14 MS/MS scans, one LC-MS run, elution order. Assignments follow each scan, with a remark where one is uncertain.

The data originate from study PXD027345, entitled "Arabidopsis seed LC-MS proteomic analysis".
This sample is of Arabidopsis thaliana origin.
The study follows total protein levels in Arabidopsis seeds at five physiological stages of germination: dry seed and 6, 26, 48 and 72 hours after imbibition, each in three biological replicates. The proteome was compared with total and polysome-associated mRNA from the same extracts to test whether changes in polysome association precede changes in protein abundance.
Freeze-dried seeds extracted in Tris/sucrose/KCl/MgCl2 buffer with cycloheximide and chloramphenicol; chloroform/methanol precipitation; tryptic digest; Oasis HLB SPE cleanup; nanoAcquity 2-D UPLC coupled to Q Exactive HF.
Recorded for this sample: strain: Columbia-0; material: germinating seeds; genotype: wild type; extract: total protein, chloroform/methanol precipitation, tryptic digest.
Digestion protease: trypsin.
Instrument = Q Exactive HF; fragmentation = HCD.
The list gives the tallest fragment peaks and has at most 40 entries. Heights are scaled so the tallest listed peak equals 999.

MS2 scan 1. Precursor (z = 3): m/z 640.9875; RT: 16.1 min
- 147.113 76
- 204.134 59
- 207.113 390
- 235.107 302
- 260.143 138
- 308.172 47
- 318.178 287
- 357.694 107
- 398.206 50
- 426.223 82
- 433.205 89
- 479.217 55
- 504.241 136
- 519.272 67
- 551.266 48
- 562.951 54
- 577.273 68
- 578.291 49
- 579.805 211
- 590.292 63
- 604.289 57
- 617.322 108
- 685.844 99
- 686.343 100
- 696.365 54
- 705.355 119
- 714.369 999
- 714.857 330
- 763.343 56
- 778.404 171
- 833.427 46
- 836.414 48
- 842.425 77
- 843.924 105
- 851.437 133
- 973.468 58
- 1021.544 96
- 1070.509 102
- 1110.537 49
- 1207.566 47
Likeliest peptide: AYMKGPDHGIHPLAN(+0.98)GGGK
How sure: confident, 99%
Other contenders: none
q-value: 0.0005
Protein: Oil body-associated protein 1A (OBAP1A, Q9ZVY7)
Organism: Arabidopsis thaliana
Fragment matches:
- a2, 207.113
- b2, 235.107
- y4, 318.178
- y12²⁺, 579.805
- y16²⁺, 778.404
- internal MK, 260.143
- y6, 504.241
- y9, 851.437
- y15-H2O²⁺, 705.355
- y7, 617.322
- y8²⁺, 357.694
- y17²⁺, 843.924
- b10, 1070.509
- y14²⁺ M+1, 686.343
- y14²⁺, 685.844
- y11, 1021.544
- y5, 433.205
- y9²⁺, 426.223
- y1, 147.113
- y16³⁺, 519.272
- y2, 204.134
- b11²⁺, 604.289
- b7, 763.343
- b9²⁺, 479.217
- y17³⁺, 562.951
- internal KGPD, 398.206
- b5, 551.266
- b11, 1207.566
- internal HGI, 308.172

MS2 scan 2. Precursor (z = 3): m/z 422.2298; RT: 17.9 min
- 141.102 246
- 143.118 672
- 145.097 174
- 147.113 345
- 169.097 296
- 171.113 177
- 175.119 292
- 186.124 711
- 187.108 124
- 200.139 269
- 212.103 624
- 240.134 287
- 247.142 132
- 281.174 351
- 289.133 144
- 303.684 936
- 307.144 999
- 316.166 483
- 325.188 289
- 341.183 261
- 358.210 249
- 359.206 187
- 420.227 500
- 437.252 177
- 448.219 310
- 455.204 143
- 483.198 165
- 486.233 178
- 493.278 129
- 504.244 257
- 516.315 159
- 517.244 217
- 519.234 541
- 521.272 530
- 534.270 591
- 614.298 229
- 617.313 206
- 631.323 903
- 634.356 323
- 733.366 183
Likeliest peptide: (+57.02)-TAKYLPNIC(+57.02)K
How sure: tentative, 60%
Other contenders: TAK(+57.02)YLPNIC(+57.02)K - doubtful, 15%; something else - doubtful, 25%
Positional isomers that this scan does not fully resolve.
Fragment matches (first sequence):
- y2, 307.144
- y5, 631.323
- b2-H2O, 212.103
- y4, 534.270
- b4, 521.272
- y3, 420.227
- y5²⁺, 316.166
- y1, 147.113
- b5, 634.356
- internal LPN, 325.188
- internal AK, 200.139
- b3-NH3, 341.183
- b4-NH3, 504.244
- b3, 358.210
- y5-NH3, 614.298
- y4-NH3, 517.244
- y2-H2O, 289.133
- a4, 493.278

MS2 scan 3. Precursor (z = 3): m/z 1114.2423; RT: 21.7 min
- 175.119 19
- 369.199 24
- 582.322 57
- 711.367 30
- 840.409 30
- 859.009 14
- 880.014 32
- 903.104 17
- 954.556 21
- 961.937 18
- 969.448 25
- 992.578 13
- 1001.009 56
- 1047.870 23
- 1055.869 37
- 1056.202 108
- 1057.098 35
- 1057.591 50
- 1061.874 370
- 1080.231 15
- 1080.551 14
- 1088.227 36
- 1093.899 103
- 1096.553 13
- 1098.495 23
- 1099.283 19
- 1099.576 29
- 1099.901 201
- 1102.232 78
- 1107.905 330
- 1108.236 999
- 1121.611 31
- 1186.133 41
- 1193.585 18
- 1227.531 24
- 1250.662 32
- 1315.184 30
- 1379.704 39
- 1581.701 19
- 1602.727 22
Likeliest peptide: VQGPFGVIRPPLRGQRPQEEEEEEGRHGR picked at isotope +1
How sure: fairly confident, 90%
Other contenders: none
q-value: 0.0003
Fragment matches:
- precursor-NH3³⁺, 1108.236
- precursor-H2O³⁺, 1107.905
- y5, 582.322
- b19²⁺ M+1, 1057.591
- b21²⁺, 1186.133
- b24²⁺, 1379.704
- b19²⁺, 1057.098
- b16²⁺, 880.014
- b22²⁺, 1250.662
- b20²⁺, 1121.611
- b23²⁺, 1315.184
- y7, 840.409
- y6, 711.367
- y8, 969.448
- y3, 369.199
- y10, 1227.531
- y9, 1098.495
- b9, 954.556
- y13, 1581.701
- y1, 175.119
- y16²⁺, 961.937
- y20²⁺, 1193.585
- y18²⁺, 1096.553
- b18²⁺, 992.578

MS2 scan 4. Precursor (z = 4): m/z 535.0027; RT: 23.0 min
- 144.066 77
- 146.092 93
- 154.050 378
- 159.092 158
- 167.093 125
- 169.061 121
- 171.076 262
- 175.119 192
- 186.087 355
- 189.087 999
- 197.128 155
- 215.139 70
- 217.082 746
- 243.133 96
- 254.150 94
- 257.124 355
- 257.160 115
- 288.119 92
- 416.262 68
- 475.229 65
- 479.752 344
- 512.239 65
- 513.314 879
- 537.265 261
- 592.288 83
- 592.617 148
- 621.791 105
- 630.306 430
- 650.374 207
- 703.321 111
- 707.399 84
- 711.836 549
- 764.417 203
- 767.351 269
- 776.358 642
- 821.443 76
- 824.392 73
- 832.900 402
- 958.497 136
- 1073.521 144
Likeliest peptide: SEAGQIEYWDH(+57.02)NHPQLR
How sure: leaning, 70%
Other contenders: something else - doubtful, 30%
Fragment matches:
- a2, 189.087
- y4, 513.314
- b2, 217.082
- y11²⁺, 776.358
- y10²⁺, 711.836
- y9²⁺, 630.306
- y12²⁺, 832.900
- internal AGQ, 257.124
- internal GQ, 186.087
- y7²⁺, 479.752
- y11-H2O²⁺, 767.351
- y8²⁺, 537.265
- y5, 650.374
- y6, 764.417
- y1, 175.119
- imm W, 159.092
- y8, 1073.521
- y7, 958.497
- y4²⁺, 257.160
- y10-NH3²⁺, 703.321
- y9-NH3²⁺, 621.791
- internal IE, 243.133
- b3, 288.119
- y12-NH3²⁺, 824.392
- internal IE-CO, 215.139
- y3, 416.262

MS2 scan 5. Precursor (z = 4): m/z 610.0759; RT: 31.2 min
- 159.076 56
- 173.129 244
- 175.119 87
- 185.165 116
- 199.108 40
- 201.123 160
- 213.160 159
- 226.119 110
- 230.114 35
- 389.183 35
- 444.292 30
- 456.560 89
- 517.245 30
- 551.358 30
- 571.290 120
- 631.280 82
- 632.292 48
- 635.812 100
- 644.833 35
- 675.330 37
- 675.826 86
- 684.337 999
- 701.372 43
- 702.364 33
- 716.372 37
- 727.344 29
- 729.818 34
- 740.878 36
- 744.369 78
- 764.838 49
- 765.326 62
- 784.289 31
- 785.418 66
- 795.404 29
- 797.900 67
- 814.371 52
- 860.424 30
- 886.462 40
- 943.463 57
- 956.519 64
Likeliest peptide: LVLPQYQNIPESEIQESHRR picked at isotope +1
How sure: fairly confident, 90%
Other contenders: none
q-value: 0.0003
Protein: 2-oxoadipate dioxygenase/decarboxylase, chloroplastic (At1g07040, Q9LMJ7)
Organism: Arabidopsis thaliana
Fragment matches:
- y11²⁺, 684.337
- b2, 213.160
- y9²⁺, 571.290
- a2, 185.165
- internal PQ, 226.119
- y10²⁺, 635.812
- y11³⁺, 456.560
- y1, 175.119
- y11-NH3²⁺, 675.826
- internal PQYQN, 631.280
- internal PQYQNI, 744.369
- y13²⁺, 797.900
- b8, 956.519
- y15²⁺, 943.463
- y11-H2O²⁺, 675.330
- y12²⁺, 740.878
- internal PQY, 389.183
- internal PQYQ, 517.245
- b5, 551.358

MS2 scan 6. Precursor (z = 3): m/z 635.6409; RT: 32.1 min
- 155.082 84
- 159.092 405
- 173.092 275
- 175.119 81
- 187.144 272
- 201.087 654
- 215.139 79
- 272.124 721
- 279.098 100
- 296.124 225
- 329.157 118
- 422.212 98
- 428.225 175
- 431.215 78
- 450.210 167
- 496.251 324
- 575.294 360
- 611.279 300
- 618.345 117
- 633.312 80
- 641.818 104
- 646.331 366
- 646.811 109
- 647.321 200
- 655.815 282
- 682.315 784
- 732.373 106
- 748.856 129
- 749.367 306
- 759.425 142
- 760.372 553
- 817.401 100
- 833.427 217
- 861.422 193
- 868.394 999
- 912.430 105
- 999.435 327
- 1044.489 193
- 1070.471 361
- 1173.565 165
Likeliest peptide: RGDVFANTPGSAHWIYN
How sure: confident, 99%
Other contenders: none
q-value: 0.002
Fragment matches:
- internal GDV, 272.124
- b7, 760.372
- imm W, 159.092
- b6, 646.331
- b5, 575.294
- b13²⁺, 655.815
- y2, 296.124
- a8, 833.427
- y9, 1044.489
- b8, 861.422
- b4, 428.225
- internal PGSAH, 450.210
- b12, 1173.565
- b14²⁺, 748.856
- b3, 329.157
- b13-H2O²⁺, 646.811
- y2-NH3, 279.098
- b8-H2O²⁺, 422.212
- b8²⁺, 431.215

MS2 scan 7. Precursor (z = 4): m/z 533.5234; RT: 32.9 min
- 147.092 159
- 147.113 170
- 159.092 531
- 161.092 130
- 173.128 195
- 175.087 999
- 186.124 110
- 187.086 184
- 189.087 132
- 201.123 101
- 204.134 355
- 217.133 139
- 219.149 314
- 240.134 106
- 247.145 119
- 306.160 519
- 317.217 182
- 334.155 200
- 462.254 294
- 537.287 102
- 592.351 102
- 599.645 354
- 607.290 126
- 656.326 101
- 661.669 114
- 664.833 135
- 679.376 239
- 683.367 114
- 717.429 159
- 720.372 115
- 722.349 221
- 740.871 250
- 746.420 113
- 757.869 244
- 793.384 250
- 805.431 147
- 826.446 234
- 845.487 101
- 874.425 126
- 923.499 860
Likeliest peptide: FWSTKDEGQKPFSFQIGK picked at isotope +1
How sure: confident, 99%
Other contenders: none
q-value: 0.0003
Protein: Peptidyl-prolyl cis-trans isomerase FKBP12 (FKBP12, Q8LGG0)
Organism: Arabidopsis thaliana
Fragment matches:
- y8, 923.499
- imm W, 159.092
- a2, 306.160
- y2, 204.134
- y16³⁺, 599.645
- y8²⁺, 462.254
- y13²⁺, 740.871
- y6, 679.376
- y7, 826.446
- b2, 334.155
- y3, 317.217
- y1, 147.113
- internal ST, 189.087
- internal ST-CO, 161.092
- internal PFSFQ, 607.290
- internal PFSFQI, 720.372
- y12²⁺, 683.367
- y17³⁺, 661.669
- y2-H2O, 186.124
- y5, 592.351

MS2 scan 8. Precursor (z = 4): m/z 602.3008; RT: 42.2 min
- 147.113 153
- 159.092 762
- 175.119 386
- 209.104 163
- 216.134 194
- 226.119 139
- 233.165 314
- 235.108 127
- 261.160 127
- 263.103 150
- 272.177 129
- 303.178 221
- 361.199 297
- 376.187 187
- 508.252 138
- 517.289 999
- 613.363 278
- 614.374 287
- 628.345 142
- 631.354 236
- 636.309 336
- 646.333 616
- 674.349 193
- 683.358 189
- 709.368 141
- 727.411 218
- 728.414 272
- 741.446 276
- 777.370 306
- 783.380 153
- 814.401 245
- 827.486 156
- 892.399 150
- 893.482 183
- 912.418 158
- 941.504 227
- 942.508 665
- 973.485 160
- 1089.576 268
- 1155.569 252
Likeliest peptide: EGASKPPKAGDVLDFDMEGVWR picked at isotope +2
How sure: fairly confident, 90%
Other contenders: none
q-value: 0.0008
Fragment matches:
- y4, 517.289
- imm W, 159.092
- y5, 646.333
- y1, 175.119
- y6, 777.370
- y2, 361.199
- b16²⁺, 814.401
- b14-H2O²⁺, 674.349
- b14²⁺, 683.358
- internal LDF, 376.187
- y7, 892.399

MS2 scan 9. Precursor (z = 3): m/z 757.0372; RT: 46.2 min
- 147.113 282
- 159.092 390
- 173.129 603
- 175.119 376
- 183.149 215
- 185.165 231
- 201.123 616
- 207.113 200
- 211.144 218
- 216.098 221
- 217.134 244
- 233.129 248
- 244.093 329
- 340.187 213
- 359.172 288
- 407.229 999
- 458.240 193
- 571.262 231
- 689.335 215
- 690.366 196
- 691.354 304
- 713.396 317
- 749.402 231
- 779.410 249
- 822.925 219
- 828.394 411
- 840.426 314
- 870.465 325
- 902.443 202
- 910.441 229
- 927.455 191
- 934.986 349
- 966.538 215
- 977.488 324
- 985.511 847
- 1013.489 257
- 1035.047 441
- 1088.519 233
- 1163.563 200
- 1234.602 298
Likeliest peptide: QDFSPFNVVAWHGNYVPYK picked at isotope +1
How sure: leaning, 80%
Other contenders: QDFSPFN(+0.98)VVAWHGNYVPYK - doubtful, 5%
A deamidated peptide is hard to tell from a heavier isotope of the unmodified one.
Fragment matches (first sequence):
- y3, 407.229
- imm W, 159.092
- b2, 244.093
- y8, 977.488
- y7, 840.426
- y10, 1234.602
- internal PFN, 359.172
- y1, 147.113
- a2, 216.098
- y9, 1163.563
- internal PFNV, 458.240

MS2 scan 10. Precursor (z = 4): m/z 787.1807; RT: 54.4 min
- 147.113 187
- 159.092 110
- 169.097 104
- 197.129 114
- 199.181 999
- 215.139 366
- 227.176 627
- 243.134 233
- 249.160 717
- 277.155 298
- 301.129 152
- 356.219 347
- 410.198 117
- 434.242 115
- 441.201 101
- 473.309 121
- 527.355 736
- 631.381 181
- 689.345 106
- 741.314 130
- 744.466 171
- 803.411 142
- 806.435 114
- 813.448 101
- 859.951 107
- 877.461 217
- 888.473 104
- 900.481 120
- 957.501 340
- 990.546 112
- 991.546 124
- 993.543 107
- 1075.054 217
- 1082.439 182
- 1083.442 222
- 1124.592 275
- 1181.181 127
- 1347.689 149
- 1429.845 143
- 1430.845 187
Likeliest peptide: LLEISGPSVVDVVTHHIYNLGSGNDPALVK picked at isotope +2
How sure: fairly confident, 90%
Other contenders: none
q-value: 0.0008
Fragment matches:
- a2, 199.181
- y5, 527.355
- internal IY-CO, 249.160
- b2, 227.176
- internal LE-CO, 215.139
- b3, 356.219
- y10, 957.501
- internal IY, 277.155
- y21²⁺, 1124.592
- internal LE, 243.134
- y20²⁺, 1075.054
- y1, 147.113
- y13, 1347.689
- y9, 900.481
- internal PA, 169.097
- y8, 813.448

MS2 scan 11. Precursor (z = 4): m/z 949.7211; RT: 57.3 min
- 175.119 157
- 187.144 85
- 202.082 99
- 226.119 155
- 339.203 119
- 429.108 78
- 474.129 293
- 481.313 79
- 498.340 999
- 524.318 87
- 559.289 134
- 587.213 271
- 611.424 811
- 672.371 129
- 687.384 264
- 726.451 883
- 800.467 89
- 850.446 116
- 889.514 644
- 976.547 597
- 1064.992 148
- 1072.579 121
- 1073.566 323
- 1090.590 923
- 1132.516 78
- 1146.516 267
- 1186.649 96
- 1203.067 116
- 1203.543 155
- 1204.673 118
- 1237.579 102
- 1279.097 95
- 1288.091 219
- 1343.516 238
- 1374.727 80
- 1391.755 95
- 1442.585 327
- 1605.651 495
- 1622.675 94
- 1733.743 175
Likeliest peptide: C(+39.99)TDNLDDPSRADVYKPQLGYISTLNSYDLPILR
How sure: leaning, 70%
Other contenders: something else - doubtful, 30%
Fragment matches:
- y4, 498.340
- y9, 1090.590
- y6, 726.451
- y5, 611.424
- y7, 889.514
- y8, 976.547
- b14, 1605.651
- b13, 1442.585
- y9-NH3, 1073.566
- b4, 474.129
- b5, 587.213
- b20²⁺, 1146.516
- b12, 1343.516
- b23-H2O²⁺, 1288.091
- b15, 1733.743
- y1, 175.119
- internal PQ, 226.119
- b19²⁺, 1064.992
- internal PQLGY, 559.289
- internal PQLGYI, 672.371
- y9-H2O, 1072.579
- internal PQL, 339.203
- b21²⁺, 1203.067
- b22-H2O²⁺, 1237.579
- internal NS, 202.082
- y10-NH3, 1186.649
- y12, 1391.755
- y12-NH3, 1374.727
- y4-NH3, 481.313

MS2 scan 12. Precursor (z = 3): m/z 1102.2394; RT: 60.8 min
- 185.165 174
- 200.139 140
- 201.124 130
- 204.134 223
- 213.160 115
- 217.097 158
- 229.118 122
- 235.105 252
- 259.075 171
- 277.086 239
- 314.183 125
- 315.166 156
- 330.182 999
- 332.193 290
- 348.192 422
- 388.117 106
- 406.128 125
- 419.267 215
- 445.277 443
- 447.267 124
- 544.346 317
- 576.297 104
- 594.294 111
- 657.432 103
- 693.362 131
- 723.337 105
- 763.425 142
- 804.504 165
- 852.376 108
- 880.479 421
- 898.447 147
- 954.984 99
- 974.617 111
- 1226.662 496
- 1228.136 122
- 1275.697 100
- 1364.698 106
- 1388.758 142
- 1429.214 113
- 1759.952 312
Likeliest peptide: FSLVEM(+15.99)EPTTFFVPHHLDADAVFIVLQGK picked at isotope +1
How sure: confident, 99%
Other contenders: none
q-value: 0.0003
Fragment matches:
- b3-H2O, 330.182
- y22²⁺, 1226.662
- y4, 445.277
- b3, 348.192
- y16²⁺, 880.479
- y5, 544.346
- y16, 1759.952
- y3, 332.193
- b2, 235.105
- internal EM(+15.99), 277.086
- y2, 204.134
- a4, 419.267
- internal LV-CO, 185.165
- internal EM(+15.99)-H2O, 259.075
- y7, 804.504
- b2-H2O, 217.097
- y3-NH3, 315.166
- y14²⁺, 763.425
- y13, 1388.758
- internal PTTFFV, 693.362
- internal SL, 201.124
- internal EM(+15.99)E, 406.128
- y3-H2O, 314.183
- b4, 447.267
- internal VE, 229.118
- internal LV, 213.160
- y25²⁺, 1429.214
- internal PTTFF, 594.294
- y9, 974.617
- b7, 852.376
- internal EM(+15.99)E-H2O, 388.117
- y24²⁺, 1364.698
- b6, 723.337
- b5, 576.297
- y6, 657.432
- y12, 1275.697

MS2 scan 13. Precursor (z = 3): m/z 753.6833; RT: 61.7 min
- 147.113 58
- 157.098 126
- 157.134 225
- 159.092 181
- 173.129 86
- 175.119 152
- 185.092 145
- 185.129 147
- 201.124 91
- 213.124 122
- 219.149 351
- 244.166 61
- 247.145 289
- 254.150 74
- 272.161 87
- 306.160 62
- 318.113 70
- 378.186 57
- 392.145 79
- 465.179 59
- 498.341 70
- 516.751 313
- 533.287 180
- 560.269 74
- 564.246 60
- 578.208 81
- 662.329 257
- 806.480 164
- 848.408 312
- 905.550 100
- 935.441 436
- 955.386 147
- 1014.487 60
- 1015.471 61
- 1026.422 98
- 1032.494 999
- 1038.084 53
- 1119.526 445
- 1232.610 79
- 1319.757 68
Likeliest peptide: VFMADFEDALSPSWENLMR picked at isotope +1
How sure: confident, 99%
Other contenders: none
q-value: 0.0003
Protein: Malate synthase (MLS, Q9LZC3)
Organism: Arabidopsis thaliana
Fragment matches:
- y8, 1032.494
- y9, 1119.526
- y7, 935.441
- a2, 219.149
- y8²⁺, 516.751
- y6, 848.408
- b2, 247.145
- y5, 662.329
- internal AL-CO, 157.134
- imm W, 159.092
- y4, 533.287
- y1, 175.119
- internal AL, 185.129
- b8, 955.386
- internal SP, 185.092
- internal SP-CO, 157.098
- b9, 1026.422
- internal LS, 201.124
- internal ALS, 272.161
- internal LS-CO, 173.129
- internal DFE, 392.145
- y10, 1232.610
- y9²⁺, 560.269
- internal ALS-H2O, 254.150
- internal MAD, 318.113
- y2, 306.160
- y8-NH3, 1015.471
- y8-H2O, 1014.487
- b5, 564.246
- internal FMAD, 465.179
- b3, 378.186

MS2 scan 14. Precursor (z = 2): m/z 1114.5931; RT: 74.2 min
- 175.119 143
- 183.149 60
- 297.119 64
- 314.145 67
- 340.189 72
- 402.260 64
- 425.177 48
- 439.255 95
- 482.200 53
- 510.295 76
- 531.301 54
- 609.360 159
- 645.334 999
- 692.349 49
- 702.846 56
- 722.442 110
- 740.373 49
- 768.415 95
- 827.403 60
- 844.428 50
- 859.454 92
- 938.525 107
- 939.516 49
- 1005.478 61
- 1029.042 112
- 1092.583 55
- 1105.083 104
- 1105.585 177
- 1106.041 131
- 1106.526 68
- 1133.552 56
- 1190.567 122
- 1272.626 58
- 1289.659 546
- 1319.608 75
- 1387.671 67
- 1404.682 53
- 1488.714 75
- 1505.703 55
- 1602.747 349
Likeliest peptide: GLPLEVITN(+0.98)GFQISPEEARR picked at isotope +1
How sure: fairly confident, 90%
Other contenders: none
Fragment matches:
- y11²⁺, 645.334
- y11, 1289.659
- precursor-NH3²⁺, 1105.585
- b6, 609.360
- y1, 175.119
- y18²⁺, 1029.042
- b7, 722.442
- b9, 938.525
- precursor-H2O²⁺, 1105.083
- internal PLEV, 439.255
- y15²⁺, 859.454
- b5, 510.295
- y13-NH3, 1488.714
- internal PLE, 340.189
- y12-NH3, 1387.671
- y3, 402.260
- y7-NH3, 827.403
- y11-NH3, 1272.626
- y12²⁺, 702.846
- y4, 531.301
- y12, 1404.682
- y7, 844.428
- y6-NH3, 740.373
- y8-H2O, 939.516